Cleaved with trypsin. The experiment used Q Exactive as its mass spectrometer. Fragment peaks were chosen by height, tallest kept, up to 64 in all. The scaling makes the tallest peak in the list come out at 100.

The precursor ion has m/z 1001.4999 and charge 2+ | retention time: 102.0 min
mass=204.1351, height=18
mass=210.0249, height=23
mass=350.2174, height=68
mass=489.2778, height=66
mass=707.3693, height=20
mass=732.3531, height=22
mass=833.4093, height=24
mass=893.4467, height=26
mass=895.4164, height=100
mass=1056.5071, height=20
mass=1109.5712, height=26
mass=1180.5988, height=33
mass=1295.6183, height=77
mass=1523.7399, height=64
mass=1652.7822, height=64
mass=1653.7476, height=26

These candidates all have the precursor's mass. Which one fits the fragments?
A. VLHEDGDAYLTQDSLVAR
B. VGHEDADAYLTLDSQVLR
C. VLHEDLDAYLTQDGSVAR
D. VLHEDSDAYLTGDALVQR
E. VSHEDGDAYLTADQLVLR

C fits best. How many b and y ions match? 4 for A, 0 for B, 13 for C, 4 for D and 0 for E.

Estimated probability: 99%
Ions assigned: b(3) = 350.2174, y(5) = 489.2778, b(6) = 707.3693, y(7) = 732.3531, y(8) = 833.4093, b(8) = 893.4467, y(16)++ = 895.4164, b(9) = 1056.5071, y(10) = 1109.5712, y(11) = 1180.5988, y(12) = 1295.6183, y(14) = 1523.7399, y(15) = 1652.7822